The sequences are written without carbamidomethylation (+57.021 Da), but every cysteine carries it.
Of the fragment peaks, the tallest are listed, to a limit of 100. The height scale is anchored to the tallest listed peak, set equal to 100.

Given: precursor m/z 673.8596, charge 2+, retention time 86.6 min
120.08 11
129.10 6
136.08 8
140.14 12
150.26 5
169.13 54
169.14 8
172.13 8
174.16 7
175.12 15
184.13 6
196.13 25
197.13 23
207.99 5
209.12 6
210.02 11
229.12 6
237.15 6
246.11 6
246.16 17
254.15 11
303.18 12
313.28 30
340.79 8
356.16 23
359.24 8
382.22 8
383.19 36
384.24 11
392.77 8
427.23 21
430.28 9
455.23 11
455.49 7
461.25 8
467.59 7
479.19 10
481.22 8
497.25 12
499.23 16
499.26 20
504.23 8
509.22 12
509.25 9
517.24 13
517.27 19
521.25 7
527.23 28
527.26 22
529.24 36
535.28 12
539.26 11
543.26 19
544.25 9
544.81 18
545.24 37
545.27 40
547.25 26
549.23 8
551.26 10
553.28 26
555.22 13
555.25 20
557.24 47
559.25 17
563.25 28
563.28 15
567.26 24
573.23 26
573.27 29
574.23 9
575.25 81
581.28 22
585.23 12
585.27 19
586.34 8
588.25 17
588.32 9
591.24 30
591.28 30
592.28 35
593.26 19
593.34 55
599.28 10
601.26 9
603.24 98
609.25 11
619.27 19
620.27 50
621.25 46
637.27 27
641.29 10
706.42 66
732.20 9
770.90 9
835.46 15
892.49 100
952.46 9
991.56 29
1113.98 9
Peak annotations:
* 175.12 = y1+ +R
* 246.16 = y2+ +A
* 359.24 = y3+ +L
* 430.28 = y4+ +A
* 593.34 = y5+ +Y
* 706.42 = y6+ +I
* 835.46 = y7+ +E
* 892.49 = y8+ +G
* 991.56 = y9+ +V
* 544.81 = y10++ +P
* 356.16 = b3+ +(-17.03)-QFP
* 455.23 = b4+ +V
* 641.29 = b6+ +GE
* 427.23 = a4+
* 120.08 = imm(F)
* 136.08 = imm(Y)
Suggested sequence: (-17.03)-QFPVGEIYALAR (near certain)
Calculated monoisotopic mass: 1345.7030 Da; Precursor mass error: +1.2 ppm; Explained intensity: 21%; Cleavages seen: 10 of 11; Precursor neutral mass: 1345.705 Da; Residues whose order the peaks leave open: Q1-F2

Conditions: Digestion enzyme: trypsin. Acquisition was done on Q Exactive HF.